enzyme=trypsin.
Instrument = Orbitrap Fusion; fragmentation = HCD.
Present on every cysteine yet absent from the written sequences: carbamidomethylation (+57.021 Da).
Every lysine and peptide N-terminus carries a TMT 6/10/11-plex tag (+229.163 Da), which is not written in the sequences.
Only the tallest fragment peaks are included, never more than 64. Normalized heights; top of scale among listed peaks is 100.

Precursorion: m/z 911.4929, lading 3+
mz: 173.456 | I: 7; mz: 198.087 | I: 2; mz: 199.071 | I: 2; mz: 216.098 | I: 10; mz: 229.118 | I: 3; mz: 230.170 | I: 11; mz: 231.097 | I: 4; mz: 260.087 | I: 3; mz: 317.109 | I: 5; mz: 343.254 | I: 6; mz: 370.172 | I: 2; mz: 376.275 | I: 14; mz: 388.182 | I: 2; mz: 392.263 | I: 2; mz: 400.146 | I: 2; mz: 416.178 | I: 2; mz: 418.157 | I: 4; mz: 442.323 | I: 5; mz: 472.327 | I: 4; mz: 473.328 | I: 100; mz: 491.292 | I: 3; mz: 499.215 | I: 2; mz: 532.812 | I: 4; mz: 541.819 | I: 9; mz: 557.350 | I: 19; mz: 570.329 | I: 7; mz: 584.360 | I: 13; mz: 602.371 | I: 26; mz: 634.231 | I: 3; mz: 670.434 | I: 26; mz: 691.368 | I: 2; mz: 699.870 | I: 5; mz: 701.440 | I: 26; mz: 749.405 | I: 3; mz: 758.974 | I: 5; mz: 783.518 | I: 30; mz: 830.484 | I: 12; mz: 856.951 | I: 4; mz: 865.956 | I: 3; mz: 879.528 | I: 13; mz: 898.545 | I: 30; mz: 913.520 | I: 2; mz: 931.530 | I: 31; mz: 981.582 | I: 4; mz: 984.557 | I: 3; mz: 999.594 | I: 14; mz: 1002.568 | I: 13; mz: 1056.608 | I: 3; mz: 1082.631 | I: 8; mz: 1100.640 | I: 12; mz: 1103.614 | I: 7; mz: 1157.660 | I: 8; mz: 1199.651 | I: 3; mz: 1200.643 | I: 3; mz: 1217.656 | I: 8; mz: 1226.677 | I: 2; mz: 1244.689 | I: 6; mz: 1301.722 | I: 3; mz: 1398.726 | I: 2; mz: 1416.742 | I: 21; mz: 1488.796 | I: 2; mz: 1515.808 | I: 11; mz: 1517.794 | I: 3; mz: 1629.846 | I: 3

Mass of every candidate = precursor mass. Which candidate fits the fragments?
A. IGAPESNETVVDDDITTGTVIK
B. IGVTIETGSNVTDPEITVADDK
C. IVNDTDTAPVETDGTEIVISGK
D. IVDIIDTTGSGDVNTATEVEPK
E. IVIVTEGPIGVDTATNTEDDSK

D

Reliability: confident
Annotation:
  473.328 y2+
  931.530 y6+
  898.545 b6+
  783.518 b5+
  701.440 y4+
  602.371 y3+
  670.434 b4+
  1416.742 b12+
  557.350 b3+
  999.594 b7+
  376.275 y1+
  1002.568 y7+
  584.360 y3-H2O+
  830.484 y5+
  1100.640 b8+
  1515.808 b13+
  230.170 cleaved tag
  216.098 int(NT)
  1157.660 b9+
  1217.656 y9+
  1082.631 b8-H2O+
  1103.614 y8+
  1244.689 b10+
  343.254 b1+
  442.323 b2+
  317.109 int(GSGD)
  231.097 int(TE)
  981.582 b7-H2O+
  229.118 int(DI)
  1629.846 b14+
  1301.722 b11+
  1199.651 y9-H2O+
  984.557 y7-H2O+
  260.087 int(SGD)
  1398.726 b12-H2O+
  1226.677 b10-H2O+
  913.520 y6-H2O+
  198.087 int(NT-H2O)
  388.182 int(NTAT)